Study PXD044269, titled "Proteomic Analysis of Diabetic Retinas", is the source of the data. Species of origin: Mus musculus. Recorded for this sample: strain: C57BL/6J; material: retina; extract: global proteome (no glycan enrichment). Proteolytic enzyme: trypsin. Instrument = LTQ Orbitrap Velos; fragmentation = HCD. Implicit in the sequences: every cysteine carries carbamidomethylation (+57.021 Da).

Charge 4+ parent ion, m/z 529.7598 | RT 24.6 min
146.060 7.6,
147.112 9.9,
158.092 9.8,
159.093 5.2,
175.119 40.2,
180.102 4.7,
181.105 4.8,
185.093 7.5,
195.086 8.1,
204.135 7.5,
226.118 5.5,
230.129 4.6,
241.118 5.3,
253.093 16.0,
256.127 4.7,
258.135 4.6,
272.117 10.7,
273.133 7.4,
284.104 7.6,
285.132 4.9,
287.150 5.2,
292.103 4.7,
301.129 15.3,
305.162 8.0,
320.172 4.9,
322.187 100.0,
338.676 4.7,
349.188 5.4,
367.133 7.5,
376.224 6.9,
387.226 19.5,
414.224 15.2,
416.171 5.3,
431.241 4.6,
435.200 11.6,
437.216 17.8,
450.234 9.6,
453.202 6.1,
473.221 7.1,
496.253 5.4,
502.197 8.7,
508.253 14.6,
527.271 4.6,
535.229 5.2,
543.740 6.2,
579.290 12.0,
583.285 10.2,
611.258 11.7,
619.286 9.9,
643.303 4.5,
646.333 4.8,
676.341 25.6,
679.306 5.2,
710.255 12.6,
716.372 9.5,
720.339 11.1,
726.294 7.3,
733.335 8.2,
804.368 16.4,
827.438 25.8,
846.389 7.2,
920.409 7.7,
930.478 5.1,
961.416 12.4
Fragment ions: y1 +K = 147.112, y2 +G = 204.135, y4 +TA = 376.224, b2 +HG = 195.086, b6 = 535.229, b10++ = 543.740, b13++ +VGD = 679.306, b13+++ = 453.202, y4-NH3++ = 180.102
Proposed peptide: HGGPADEERHVGDLGNVTAGK
Match confidence: 90%
Molecular formula: C87H138N30O32
Theoretical neutral mass: 2115.0093 Da
Precursor mass error: +0.4 ppm
Cleavages seen: 7 of 20
Protein match: Superoxide dismutase [Cu-Zn] (Sod1, P08228)